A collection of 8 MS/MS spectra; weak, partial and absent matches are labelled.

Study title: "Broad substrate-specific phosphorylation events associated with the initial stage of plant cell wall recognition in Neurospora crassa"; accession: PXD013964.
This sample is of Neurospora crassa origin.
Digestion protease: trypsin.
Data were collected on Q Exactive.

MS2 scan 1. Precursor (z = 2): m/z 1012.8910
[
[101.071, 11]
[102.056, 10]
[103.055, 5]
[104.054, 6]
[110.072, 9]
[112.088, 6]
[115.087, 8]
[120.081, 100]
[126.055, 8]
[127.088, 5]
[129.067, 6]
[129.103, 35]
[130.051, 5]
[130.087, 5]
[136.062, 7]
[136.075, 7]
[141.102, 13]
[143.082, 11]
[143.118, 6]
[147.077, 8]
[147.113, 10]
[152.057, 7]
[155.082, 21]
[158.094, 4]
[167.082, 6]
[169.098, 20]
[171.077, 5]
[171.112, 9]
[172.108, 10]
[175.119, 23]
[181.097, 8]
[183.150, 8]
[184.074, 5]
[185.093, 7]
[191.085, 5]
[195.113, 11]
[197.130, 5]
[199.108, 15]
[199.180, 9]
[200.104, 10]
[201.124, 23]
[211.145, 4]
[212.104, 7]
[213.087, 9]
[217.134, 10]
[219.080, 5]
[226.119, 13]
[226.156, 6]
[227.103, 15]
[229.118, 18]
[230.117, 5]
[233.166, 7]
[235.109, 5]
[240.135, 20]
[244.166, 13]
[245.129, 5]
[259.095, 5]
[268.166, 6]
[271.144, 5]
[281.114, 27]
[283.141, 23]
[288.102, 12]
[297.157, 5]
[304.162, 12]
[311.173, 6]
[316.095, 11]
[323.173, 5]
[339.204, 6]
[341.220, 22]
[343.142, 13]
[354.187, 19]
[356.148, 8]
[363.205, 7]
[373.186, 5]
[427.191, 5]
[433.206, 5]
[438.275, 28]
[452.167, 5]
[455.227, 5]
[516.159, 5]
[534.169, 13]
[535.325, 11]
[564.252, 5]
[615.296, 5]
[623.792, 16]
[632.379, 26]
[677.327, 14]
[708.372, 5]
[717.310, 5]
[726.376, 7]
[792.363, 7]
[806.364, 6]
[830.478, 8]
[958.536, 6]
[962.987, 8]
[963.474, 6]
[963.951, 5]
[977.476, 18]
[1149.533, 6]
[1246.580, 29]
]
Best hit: SMS[Phospho]MDFPGDGKDLMEER
ID confidence: 0.75
Runners-up: S[Phospho]MSMDFPGDGKDLMEER (0.25)
The doubt is over which residue is modified.
Peaks accounted for (first sequence): 120.081 (F immonium), 1246.580 (y11), 175.119 (y1), 977.476 (y8), 623.792 (y11²⁺), 677.327 (y5), 534.169 (b5-H3PO4), 304.162 (y2), 288.102 (b3-H3PO4), 102.056 (E immonium), 792.363 (y6), 1149.533 (y10), 104.054 (M immonium), 112.088 (R-NH3 immonium), 191.085 (a2), 564.252 (y4), 219.080 (b2), 455.227 (int(PGDGK)), 433.206 (y3), 158.094 (y1-NH3)

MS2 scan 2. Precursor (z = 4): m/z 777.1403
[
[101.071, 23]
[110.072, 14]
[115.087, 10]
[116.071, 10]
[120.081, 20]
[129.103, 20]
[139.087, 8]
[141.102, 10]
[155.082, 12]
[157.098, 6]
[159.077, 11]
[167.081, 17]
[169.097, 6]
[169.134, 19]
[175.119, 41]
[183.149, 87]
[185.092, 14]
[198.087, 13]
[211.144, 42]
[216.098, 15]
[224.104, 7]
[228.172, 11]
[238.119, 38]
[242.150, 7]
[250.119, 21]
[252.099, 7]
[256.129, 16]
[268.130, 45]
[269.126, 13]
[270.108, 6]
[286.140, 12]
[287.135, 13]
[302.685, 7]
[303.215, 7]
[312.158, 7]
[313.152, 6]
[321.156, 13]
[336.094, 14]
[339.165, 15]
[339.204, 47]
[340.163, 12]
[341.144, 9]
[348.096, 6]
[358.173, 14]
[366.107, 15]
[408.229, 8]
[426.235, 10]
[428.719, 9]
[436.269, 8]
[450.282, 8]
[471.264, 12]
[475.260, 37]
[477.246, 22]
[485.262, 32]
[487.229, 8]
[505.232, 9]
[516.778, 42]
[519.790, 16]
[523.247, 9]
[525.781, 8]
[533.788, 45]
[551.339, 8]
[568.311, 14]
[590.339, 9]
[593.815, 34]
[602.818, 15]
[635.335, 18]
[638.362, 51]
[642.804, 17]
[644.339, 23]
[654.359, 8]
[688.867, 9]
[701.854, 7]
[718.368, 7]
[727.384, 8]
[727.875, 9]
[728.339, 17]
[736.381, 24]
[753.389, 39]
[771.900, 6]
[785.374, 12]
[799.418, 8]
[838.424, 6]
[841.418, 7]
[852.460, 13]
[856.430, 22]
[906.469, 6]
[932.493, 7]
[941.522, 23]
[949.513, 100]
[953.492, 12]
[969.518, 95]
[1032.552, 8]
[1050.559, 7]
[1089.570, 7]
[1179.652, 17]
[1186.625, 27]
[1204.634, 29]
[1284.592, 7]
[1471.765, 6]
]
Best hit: KLGHSEFGLPIQSAAPSTPGT[Phospho]PVDSTFKR
ID confidence: 0.90
Runners-up: KLGHSEFGLPIQSAAPST[Phospho]PGTPVDSTFKR (0.10)
The doubt is over which residue is modified.
Chemical formula: C135H214N37O45P; Theoretical neutral mass: 3104.5332 Da
Peaks accounted for (first sequence): 949.513 (y8), 969.518 (b9), 183.149 (int(LP-CO)), 638.362 (y5), 339.204 (int(PIQ)), 268.130 (int(PST-H2O)), 533.788 (b10²⁺), 211.144 (int(LP)), 516.778 (y9-H3PO4²⁺), 175.119 (y1), 753.389 (y6), 238.119 (int(APS-H2O)), 475.260 (y8²⁺), 593.815 (y11-H3PO4²⁺), 485.262 (b9²⁺), 1186.625 (y11-H3PO4), 736.381 (y14-H3PO4²⁺), 941.522 (a9), 644.339 (y12-H3PO4²⁺), 101.071 (Q immonium), 856.430 (b8), 120.081 (F immonium), 728.339 (y13-NH3²⁺), 167.081 (int(PS-H2O)), 1179.652 (b11), 642.804 (y11²⁺), 256.129 (int(APS)), 216.098 (int(QS)), 110.072 (H immonium), 185.092 (int(PS)), 568.311 (int(PIQSAA)), 336.094 (int(PGT[Phospho])), 358.173 (int(QSAA)), 269.126 (int(QSA-H2O)), 198.087 (int(QS-H2O)), 852.460 (y7), 287.135 (int(QSA)), 155.082 (int(PG)), 286.140 (int(PST)), 785.374 (y14²⁺), 159.077 (int(SA)), 141.102 (b3-H2O²⁺), 426.235 (int(PIQS)), 428.719 (b8²⁺), 688.867 (b13-H2O²⁺), 436.269 (b4), 450.282 (y3), 799.418 (b7), 654.359 (b12²⁺), 1032.552 (y9-H3PO4), 1284.592 (y11), 242.150 (int(IQ)), 303.215 (y2), 1089.570 (y10-H3PO4), 932.493 (y8-NH3), 312.158 (int(PVD)), 1471.765 (y14-H3PO4), 169.097 (int(AP)), 771.900 (y15-H3PO4²⁺), 157.098 (int(PS-CO)), 838.424 (b8-H2O)

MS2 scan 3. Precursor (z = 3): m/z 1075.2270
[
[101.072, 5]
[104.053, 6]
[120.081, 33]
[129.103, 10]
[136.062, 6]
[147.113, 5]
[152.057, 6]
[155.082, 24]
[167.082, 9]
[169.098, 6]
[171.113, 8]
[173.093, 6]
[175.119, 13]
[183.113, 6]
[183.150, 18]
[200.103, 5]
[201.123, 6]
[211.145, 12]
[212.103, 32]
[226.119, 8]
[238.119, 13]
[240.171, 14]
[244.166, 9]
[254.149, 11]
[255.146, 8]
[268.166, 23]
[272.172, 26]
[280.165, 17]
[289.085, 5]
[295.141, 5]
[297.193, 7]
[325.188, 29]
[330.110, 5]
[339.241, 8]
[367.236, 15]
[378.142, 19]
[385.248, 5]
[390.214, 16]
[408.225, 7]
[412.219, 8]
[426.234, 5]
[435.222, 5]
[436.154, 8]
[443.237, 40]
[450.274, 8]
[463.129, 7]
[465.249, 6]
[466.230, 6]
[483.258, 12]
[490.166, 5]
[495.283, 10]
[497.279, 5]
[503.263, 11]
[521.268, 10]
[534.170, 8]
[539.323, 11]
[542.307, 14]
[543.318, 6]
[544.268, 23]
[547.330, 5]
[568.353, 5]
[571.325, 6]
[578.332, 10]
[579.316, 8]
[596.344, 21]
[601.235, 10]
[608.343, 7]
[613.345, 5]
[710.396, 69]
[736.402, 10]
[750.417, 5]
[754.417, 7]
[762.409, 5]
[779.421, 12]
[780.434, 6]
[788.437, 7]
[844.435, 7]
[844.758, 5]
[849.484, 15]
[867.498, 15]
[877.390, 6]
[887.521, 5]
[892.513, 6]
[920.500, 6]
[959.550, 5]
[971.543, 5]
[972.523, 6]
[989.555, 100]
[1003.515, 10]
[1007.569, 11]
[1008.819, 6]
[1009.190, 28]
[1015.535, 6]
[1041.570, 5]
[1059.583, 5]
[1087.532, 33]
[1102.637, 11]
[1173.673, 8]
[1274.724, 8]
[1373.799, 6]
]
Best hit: VATPNISALPLS[Phospho]PGSPGIVTAIPLS[Phospho]PAVGNPR
ID confidence: 0.45
Runners-up: VATPNISALPLSPGS[Phospho]PGIVTAIPLS[Phospho]PAVGNPR (0.40); VATPNISALPLSPGSPGIVT[Phospho]AIPLS[Phospho]PAVGNPR (0.15)
The doubt is over which residue is modified.
Peaks accounted for (first sequence): 989.555 (y10-H3PO4), 710.396 (y7), 443.237 (y4), 1087.532 (y10), 212.103 (int(PN)), 325.188 (int(PNI)), 272.172 (y2), 155.082 (int(PG)), 544.268 (y10²⁺), 268.166 (int(PGI)), 596.344 (b6), 378.142 (int(PLS[Phospho])), 183.150 (int(LP-CO)), 390.214 (y8-H3PO4²⁺), 867.498 (b9), 367.236 (int(PGIV)), 849.484 (b9-H2O), 542.307 (y5), 175.119 (y1), 483.258 (b5), 211.145 (int(LP)), 779.421 (y8-H3PO4), 539.323 (int(PGIVTA)), 1102.637 (y11-H3PO4), 254.149 (b3-H2O), 495.283 (y10-H3PO4²⁺), 736.402 (b8-H2O), 578.332 (b6-H2O), 244.166 (a3), 1274.724 (y13-H3PO4), 171.113 (b2), 579.316 (b6-NH3), 255.146 (y2-NH3), 412.219 (int(PNIS)), 1173.673 (y12-H3PO4), 754.417 (b8), 169.098 (int(PA)), 877.390 (y8), 465.249 (b5-H2O), 1373.799 (y14-H3PO4), 466.230 (b5-NH3), 892.513 (y9-H3PO4), 173.093 (int(AT)), 183.113 (int(IS-H2O)), 201.123 (int(IS)), 426.234 (int(TPNI)), 385.248 (int(ISAL)), 613.345 (y6)

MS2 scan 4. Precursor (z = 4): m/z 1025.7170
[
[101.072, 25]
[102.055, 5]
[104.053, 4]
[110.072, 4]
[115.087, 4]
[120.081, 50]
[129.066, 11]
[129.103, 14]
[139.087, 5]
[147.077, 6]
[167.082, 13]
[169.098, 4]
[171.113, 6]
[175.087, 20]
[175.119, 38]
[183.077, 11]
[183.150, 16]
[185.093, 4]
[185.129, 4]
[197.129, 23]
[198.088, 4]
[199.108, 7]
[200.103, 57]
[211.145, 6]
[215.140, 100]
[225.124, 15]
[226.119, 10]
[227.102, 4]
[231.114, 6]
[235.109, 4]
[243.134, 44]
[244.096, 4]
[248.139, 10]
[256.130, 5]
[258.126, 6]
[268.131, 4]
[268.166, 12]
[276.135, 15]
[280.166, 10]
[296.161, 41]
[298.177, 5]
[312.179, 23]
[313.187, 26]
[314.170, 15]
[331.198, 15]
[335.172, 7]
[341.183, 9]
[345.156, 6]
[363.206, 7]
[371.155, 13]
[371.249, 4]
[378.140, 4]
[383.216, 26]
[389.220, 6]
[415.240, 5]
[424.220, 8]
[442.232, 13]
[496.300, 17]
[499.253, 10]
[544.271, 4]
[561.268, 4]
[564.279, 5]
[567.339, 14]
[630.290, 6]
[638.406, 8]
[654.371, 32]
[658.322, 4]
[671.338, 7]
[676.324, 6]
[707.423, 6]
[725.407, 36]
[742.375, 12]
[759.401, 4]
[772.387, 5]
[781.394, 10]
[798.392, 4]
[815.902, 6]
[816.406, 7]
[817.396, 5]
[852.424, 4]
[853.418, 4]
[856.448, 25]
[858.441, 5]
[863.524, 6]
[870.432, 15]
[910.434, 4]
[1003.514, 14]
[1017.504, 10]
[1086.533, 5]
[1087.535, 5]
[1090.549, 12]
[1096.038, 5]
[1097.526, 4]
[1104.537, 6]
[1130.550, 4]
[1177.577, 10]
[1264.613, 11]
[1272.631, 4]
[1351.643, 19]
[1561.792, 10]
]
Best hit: EIAQPTGDKTAAQFSVS[Phospho]PSTFQS[Phospho]PISSSSFMASALAHR
ID confidence: 0.30
Runners-up: EIAQPTGDKT[Phospho]AAQFSVSPSTFQS[Phospho]PISSSSFMASALAHR (0.30); EIAQPT[Phospho]GDKTAAQFSVSPSTFQS[Phospho]PISSSSFMASALAHR (0.20); EIAQPTGDKTAAQFS[Phospho]VSPSTFQS[Phospho]PISSSSFMASALAHR (0.10)
The doubt is over which residue is modified.
Peaks accounted for (first sequence): 215.140 (a2), 200.103 (int(AQ)), 120.081 (F immonium), 243.134 (b2), 296.161 (b3-H2O), 175.119 (y1), 725.407 (y7), 654.371 (y6), 313.187 (int(IAQ)), 383.216 (y3), 856.448 (y8), 101.072 (Q immonium), 312.179 (y2), 1351.643 (y13), 496.300 (y4), 183.150 (int(PI-CO)), 225.124 (b2-H2O), 276.135 (int(QF)), 314.170 (b3), 567.339 (y5), 1003.514 (y9), 167.082 (int(PS-H2O)), 371.155 (int(PTGD)), 442.232 (b4), 1090.549 (y10), 1264.613 (y12), 280.166 (int(PIS-H2O)), 226.119 (int(QP)), 1561.792 (y15), 499.253 (int(PTGDK)), 781.394 (y15²⁺), 1177.577 (y11), 248.139 (int(QF-CO)), 424.220 (b4-H2O), 199.108 (int(PT)), 816.406 (y16-H3PO4²⁺ isotope), 363.206 (y7²⁺), 335.172 (y9³⁺), 171.113 (int(PT-CO)), 815.902 (y16-H3PO4²⁺), 211.145 (int(PI)), 676.324 (y13²⁺), 1096.038 (y21-H3PO4²⁺), 256.130 (int(PTG)), 298.177 (int(PIS)), 102.055 (a1), 772.387 (y15-H2O²⁺), 235.109 (int(FS)), 185.093 (int(PS)), 561.268 (int(PSTFQ)), 110.072 (H immonium), 104.053 (M immonium), 185.129 (int(IA)), 378.140 (int(S[Phospho]PI))

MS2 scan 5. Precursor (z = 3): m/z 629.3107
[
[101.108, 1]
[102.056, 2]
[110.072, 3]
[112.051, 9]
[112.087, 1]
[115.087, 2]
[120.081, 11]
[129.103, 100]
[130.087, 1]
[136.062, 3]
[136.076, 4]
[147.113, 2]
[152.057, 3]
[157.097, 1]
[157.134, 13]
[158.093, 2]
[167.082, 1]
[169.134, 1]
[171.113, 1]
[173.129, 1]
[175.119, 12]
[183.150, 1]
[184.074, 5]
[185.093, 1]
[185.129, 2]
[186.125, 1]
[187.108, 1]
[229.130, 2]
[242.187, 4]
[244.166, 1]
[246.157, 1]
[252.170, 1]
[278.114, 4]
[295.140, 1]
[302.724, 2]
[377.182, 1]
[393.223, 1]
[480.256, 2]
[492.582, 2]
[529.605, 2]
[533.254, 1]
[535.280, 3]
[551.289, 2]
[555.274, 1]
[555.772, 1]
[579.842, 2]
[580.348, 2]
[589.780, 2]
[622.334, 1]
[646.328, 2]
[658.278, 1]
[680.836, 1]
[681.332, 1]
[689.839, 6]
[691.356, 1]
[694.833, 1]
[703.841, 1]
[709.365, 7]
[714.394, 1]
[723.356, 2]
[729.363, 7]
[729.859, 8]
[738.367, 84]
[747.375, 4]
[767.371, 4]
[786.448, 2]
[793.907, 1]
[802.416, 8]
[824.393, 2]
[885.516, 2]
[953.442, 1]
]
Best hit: ALKPSLS[Phospho]REDSAASFAR
ID confidence: 0.95
Chemical formula: C77H129N24O29P; Theoretical neutral mass: 1884.9095 Da
Peaks accounted for: 738.367 (y14-H3PO4²⁺), 157.134 (a2), 175.119 (y1), 120.081 (F immonium), 802.416 (y15-H3PO4²⁺), 709.365 (y7), 689.839 (y13-H3PO4²⁺), 242.187 (int(LK)), 185.129 (b2), 158.093 (y1-NH3), 589.780 (y11-H3PO4²⁺), 646.328 (y12-H3PO4²⁺), 551.289 (y5), 229.130 (y2-NH3), 480.256 (y4), 824.393 (y8), 102.056 (E immonium), 112.087 (R-NH3 immonium), 185.093 (int(PS)), 555.772 (y10²⁺ isotope), 953.442 (y9), 694.833 (b13-H2O²⁺), 167.082 (int(PS-H2O)), 703.841 (b13²⁺), 555.274 (y10²⁺), 691.356 (y7-H2O), 157.097 (int(PS-CO)), 377.182 (int(AASF)), 393.223 (y3), 101.108 (K immonium), 246.157 (y2), 622.334 (y6)

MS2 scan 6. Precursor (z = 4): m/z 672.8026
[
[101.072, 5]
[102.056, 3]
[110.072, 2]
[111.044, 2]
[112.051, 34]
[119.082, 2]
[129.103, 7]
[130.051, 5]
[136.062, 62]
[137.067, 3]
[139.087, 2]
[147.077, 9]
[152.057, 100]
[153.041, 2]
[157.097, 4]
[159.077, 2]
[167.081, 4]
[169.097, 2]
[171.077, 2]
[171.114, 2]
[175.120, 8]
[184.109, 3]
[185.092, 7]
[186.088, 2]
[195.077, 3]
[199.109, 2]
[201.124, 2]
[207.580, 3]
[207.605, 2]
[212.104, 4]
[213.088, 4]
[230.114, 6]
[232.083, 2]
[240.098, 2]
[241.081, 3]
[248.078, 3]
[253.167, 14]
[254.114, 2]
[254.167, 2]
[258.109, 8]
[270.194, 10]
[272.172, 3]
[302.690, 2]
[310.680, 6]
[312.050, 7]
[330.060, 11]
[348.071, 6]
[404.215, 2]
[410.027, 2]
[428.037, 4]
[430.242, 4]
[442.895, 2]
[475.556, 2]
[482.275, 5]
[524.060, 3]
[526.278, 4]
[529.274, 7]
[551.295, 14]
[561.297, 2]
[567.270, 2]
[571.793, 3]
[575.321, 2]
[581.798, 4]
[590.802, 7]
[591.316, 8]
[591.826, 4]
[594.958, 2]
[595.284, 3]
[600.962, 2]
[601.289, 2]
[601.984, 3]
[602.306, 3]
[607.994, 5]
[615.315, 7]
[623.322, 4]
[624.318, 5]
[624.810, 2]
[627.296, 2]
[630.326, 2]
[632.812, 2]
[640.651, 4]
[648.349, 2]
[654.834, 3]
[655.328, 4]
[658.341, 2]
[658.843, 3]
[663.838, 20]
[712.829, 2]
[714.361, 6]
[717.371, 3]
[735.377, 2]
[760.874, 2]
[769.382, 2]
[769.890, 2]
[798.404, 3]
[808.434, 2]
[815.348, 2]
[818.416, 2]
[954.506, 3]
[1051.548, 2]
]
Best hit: IRPDS[Phospho]PSTTQTPSSTRPVS[Phospho]EKEQ
ID confidence: 0.80
Runners-up: IRPDS[Phospho]PSTTQTPSS[Phospho]TRPVSEKEQ (0.10); IRPDS[Phospho]PSTTQTPSST[Phospho]RPVSEKEQ (0.05)
The doubt is over which residue is modified.
Peaks accounted for (first sequence): 663.838 (y12-H3PO4²⁺), 253.167 (b2-NH3), 551.295 (b5-H3PO4), 270.194 (b2), 147.077 (y1), 258.109 (y2-H2O), 175.120 (b3-H2O²⁺), 615.315 (y11-H3PO4²⁺), 529.274 (int(PSSTR)), 714.361 (y13-H3PO4²⁺), 482.275 (b4), 101.072 (Q immonium), 130.051 (y1-NH3), 571.793 (y10-H3PO4²⁺), 102.056 (E immonium), 954.506 (y8-H3PO4), 798.404 (y7-H3PO4), 404.215 (y3), 475.556 (y12³⁺), 648.349 (b6-H3PO4), 815.348 (b7-H2O), 712.829 (y12²⁺), 735.377 (b7-H3PO4)

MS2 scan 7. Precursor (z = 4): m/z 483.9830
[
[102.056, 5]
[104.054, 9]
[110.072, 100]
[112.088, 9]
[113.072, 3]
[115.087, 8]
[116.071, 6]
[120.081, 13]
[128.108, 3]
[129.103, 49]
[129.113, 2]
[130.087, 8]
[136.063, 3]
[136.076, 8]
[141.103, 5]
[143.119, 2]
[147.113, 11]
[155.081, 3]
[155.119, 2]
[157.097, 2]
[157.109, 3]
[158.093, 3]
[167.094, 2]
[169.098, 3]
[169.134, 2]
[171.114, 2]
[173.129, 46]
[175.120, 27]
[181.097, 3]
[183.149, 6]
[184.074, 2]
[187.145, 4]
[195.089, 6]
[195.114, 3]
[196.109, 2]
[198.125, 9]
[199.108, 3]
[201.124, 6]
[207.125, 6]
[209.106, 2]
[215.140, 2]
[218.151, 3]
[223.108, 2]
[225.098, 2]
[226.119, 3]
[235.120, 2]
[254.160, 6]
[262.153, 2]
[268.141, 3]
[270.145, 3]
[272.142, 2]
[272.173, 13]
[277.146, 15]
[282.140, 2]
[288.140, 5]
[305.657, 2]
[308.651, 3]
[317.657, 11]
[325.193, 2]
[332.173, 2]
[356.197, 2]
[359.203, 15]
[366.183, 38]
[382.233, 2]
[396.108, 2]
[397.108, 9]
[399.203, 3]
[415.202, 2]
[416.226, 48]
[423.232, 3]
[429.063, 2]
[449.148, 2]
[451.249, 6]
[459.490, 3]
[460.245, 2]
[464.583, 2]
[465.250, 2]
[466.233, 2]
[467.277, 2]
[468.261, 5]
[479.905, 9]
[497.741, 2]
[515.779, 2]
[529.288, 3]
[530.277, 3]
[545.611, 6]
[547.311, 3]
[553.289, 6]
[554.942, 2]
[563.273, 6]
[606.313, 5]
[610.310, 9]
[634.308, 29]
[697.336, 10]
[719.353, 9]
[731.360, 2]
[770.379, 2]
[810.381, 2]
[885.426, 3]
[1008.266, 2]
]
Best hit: SIS[Phospho]KPRPATSMSGHGPSR
ID confidence: 0.80
Runners-up: S[Phospho]ISKPRPATSMSGHGPSR (0.10); SISKPRPATS[Phospho]MSGHGPSR (0.05)
The doubt is over which residue is modified.
Peaks accounted for (first sequence): 110.072 (H immonium), 416.226 (y4), 173.129 (a2), 366.183 (b6-H2O²⁺), 175.120 (y1), 359.203 (y3), 277.146 (y5²⁺), 697.336 (y7), 479.905 (y14³⁺), 112.088 (R-NH3 immonium), 610.310 (y6), 104.054 (M immonium), 719.353 (y14²⁺), 254.160 (int(PR)), 201.124 (b2), 553.289 (y5), 195.089 (int(GH)), 141.103 (int(PA-CO)), 399.203 (y4-NH3), 158.093 (y1-NH3), 169.098 (int(PA)), 268.141 (y5-H2O²⁺), 270.145 (b3-H3PO4), 157.109 (y1-H2O), 459.490 (parent-H3PO4⁴⁺), 155.081 (int(GP)), 167.094 (int(GH-CO)), 810.381 (y8-H2O), 129.113 (R immonium), 305.657 (y6²⁺), 731.360 (b6-H2O), 262.153 (y2), 415.202 (b7-NH3²⁺)

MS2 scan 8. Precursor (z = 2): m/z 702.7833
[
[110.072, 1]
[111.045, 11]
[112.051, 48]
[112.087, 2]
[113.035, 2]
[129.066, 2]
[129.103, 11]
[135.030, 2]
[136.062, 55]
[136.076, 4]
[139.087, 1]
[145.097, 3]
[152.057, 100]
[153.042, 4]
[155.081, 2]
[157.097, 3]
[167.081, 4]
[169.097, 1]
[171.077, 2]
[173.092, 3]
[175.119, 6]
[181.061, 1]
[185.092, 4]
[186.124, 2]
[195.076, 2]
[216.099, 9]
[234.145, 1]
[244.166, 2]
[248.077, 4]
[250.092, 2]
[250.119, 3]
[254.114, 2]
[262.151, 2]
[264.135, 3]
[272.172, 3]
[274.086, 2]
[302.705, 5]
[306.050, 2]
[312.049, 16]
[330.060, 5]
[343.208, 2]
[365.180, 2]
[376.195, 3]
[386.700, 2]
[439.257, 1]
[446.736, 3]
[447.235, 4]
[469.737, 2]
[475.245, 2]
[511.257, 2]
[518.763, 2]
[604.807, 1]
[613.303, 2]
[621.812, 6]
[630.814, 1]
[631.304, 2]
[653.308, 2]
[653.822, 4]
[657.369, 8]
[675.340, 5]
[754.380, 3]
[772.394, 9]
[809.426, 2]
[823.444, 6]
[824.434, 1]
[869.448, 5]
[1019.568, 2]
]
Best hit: ATSGS[Phospho]PS[Phospho]PLANSR
ID confidence: 0.45
Runners-up: ATS[Phospho]GS[Phospho]PSPLANSR (0.25); ATS[Phospho]GSPS[Phospho]PLANSR (0.10)
The doubt is over which residue is modified.
Peaks accounted for (first sequence): 657.369 (y6), 175.119 (y1), 823.444 (y8-H3PO4), 447.235 (y4), 145.097 (a2), 173.092 (b2), 376.195 (y3), 262.151 (y2), 155.081 (b2-H2O), 112.087 (R-NH3 immonium)